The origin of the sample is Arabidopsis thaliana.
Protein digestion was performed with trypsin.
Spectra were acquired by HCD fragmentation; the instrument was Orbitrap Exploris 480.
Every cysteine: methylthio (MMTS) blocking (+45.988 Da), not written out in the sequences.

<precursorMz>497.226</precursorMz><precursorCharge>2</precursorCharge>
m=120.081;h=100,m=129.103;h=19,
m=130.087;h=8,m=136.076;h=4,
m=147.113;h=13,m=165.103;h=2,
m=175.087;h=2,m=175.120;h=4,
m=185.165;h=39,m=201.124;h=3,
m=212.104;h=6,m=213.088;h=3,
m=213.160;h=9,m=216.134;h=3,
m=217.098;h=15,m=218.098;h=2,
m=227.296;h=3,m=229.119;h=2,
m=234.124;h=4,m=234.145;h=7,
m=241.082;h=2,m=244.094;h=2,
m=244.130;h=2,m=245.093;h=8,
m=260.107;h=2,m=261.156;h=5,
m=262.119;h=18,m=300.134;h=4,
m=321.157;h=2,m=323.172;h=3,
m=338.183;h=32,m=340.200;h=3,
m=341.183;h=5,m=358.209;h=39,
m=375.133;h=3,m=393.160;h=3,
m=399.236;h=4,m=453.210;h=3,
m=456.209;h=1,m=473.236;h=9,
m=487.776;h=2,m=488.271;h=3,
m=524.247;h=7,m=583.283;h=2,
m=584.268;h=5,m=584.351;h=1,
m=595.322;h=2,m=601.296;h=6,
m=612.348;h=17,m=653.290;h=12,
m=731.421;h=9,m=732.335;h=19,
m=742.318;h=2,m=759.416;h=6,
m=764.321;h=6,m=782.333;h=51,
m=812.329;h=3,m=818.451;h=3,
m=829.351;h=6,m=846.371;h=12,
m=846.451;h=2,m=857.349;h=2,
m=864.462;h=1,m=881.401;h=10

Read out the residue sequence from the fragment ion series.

Precursor m/z 497.226, charge 2+, neutral mass 992.437 Da.

Starting from water plus a proton (19.018), the y series reads from the C-terminus:
y1 147.113: +128.095 = K
y2 261.156: +114.043 = N
y3 358.209: +97.053 = P
y4 473.236: +115.027 = D
y5 601.296: +128.060 = Q
y6 732.335: +131.039 = M
y7 846.371: +114.036 = N
End of the y ladder to MH+: 147.07 = F

Take a proton (1.007) as the start and read the b series from the N-terminus:
b2 262.119: +261.112 = possibly F + N (order not shown)
b3 393.160: +131.041 = M

matched_peptide = FNMQDPNK; calculated_mass = 992.439 Da.

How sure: firm, 99%
Ions assigned:
- 120.08: imm. F
- 129.10: y1-H2O
- 130.09: y1-NH3
- 147.11: y1
- 212.10: int. PN
- 213.09: int. DP
- 234.12: a2
- 244.09: int. QD
- 244.13: y2-NH3
- 245.09: b2-NH3
- 260.11: int. MQ
- 261.16: y2
- 262.12: b2
- 340.20: y3-H2O
- 341.18: y3-NH3
- 358.21: y3
- 375.13: int. MQD
- 393.16: b3
- 456.21: y4-NH3
- 473.24: y4
- 583.28: y5-H2O
- 584.27: y5-NH3
- 601.30: y5
- 732.34: y6
- 829.35: y7-NH3
- 846.37: y7